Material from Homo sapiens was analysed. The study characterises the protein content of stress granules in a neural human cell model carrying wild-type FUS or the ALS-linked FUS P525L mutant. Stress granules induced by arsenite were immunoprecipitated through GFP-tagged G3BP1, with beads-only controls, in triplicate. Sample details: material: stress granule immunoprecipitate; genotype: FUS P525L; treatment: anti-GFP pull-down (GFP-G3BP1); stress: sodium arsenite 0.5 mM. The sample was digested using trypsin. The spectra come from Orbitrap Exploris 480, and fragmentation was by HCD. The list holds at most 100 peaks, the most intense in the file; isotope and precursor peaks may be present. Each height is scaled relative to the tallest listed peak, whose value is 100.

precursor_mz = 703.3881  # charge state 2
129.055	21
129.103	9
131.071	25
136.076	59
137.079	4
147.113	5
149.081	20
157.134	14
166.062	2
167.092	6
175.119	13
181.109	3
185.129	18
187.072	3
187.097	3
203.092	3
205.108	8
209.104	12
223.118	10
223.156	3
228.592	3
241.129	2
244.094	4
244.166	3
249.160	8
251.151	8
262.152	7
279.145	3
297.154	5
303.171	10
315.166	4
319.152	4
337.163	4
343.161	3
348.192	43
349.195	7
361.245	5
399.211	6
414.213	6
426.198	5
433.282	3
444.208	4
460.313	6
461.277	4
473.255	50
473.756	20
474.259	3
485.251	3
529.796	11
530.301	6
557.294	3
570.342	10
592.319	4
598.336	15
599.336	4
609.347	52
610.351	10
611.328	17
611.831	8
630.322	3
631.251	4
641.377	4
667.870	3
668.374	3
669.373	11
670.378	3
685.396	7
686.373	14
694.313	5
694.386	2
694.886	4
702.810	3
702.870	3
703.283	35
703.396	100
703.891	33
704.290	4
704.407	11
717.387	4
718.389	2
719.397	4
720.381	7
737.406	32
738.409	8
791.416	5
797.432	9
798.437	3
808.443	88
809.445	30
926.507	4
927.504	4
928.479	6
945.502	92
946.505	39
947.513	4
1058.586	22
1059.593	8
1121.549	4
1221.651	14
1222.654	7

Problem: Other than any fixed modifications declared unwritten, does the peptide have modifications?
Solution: No, there is none to report.

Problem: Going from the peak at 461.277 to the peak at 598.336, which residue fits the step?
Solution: The separation is 137.059, consistent with histidine (H) at residue mass 137.059.

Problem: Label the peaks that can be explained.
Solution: y1 (175.119); y2 (262.152); y3 (399.211); y5 (609.347); y6 (737.406); y7 (808.443); y8 (945.502); y8++ (473.255); y9 (1058.586); y9++ (529.796); y10 (1221.651); y10++ (611.328); y11++ (667.870); b2 (185.129); b3 (348.192); b4 (461.277); b5 (598.336); b6 (669.373); b7 (797.432); y5-NH3 (592.319); y6-H2O (719.397); y6-NH3 (720.381); y7-NH3 (791.416); y8-NH3 (928.479); a2 (157.134); a4 (433.282); a5 (570.342); a6 (641.377); parent-H2O++ (694.386); int. HA-CO (181.109); int. HA (209.104); int. IH-CO (223.156); int. IH (251.151); int. AQP (297.154); int. HAQ (337.163); int. YIH (414.213); int. YIHA (485.251); imm Y (136.076); imm Y M+1 (137.079); b3 M+1 (349.195); y8++ M+1 (473.756); y8++ M+2 (474.259); y9++ M+1 (530.301); b5 M+1 (599.336); y5 M+1 (610.351); y10++ M+1 (611.831); y11++ M+1 (668.374); b6 M+1 (670.378); y6 M+1 (738.409); b7 M+1 (798.437); y7 M+1 (809.445); y8 M+1 (946.505); y8 M+2 (947.513); y9 M+1 (1059.593); y10 M+1 (1222.654)

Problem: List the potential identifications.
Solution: ALYIHAQPLHSR, probability 99%